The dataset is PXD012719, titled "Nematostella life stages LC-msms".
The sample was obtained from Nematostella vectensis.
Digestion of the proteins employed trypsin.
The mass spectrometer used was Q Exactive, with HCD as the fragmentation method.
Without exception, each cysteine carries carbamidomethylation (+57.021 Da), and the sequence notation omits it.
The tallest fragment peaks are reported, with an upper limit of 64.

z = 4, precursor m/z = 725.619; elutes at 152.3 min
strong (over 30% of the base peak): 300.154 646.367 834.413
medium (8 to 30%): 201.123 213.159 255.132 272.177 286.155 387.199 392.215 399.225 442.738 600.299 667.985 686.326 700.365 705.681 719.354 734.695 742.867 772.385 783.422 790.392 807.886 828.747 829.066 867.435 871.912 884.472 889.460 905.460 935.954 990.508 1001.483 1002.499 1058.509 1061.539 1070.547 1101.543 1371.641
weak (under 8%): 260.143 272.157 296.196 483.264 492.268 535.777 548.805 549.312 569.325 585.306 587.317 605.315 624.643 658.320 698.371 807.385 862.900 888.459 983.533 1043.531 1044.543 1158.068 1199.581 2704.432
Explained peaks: y4 at 549.312 | y5 +P at 646.367 | y6 +H at 783.422 | y6++ at 392.215 | y7 +T at 884.472 | y7++ at 442.738 | y8 +W at 1070.547 | y8++ at 535.777 | y9 +E at 1199.581 | y9++ at 600.299 | y11 +GD at 1371.641 | y11++ at 686.326 | y12++ +L at 742.867 | y13++ +E at 807.385 | y14++ +E at 871.912 | y15++ +K at 935.954 | y16++ +M at 1001.483 | y16+++ at 667.985 | y17+++ +L at 705.681 | y18++ +S at 1101.543 | y18+++ at 734.695 | y19++ +L at 1158.068 | y19+++ at 772.385 | y20+++ +W at 834.413 | y21+++ +V at 867.435 | b3 +DAL at 300.154 | b4 +V at 399.225 | b5 +W at 585.306 | y14-H2O++ at 862.900 | a3 at 272.157 | internal LS at 201.123 | internal LV at 213.159 | internal MK at 260.143 | internal VW at 286.155 | internal WLS at 387.199
Proposed sequence: DALVWLSLMKEELGDEWTHPNLFR (confidence 99%)
Modifications: none
Molecular formula: C133H199N33O38S
Theoretical neutral mass: 2898.4375 Da
Matched intensity: 73%
From protein: Deoxyribose-phosphate aldolase (NEMVEDRAFT_v1g235129, A7S9A2)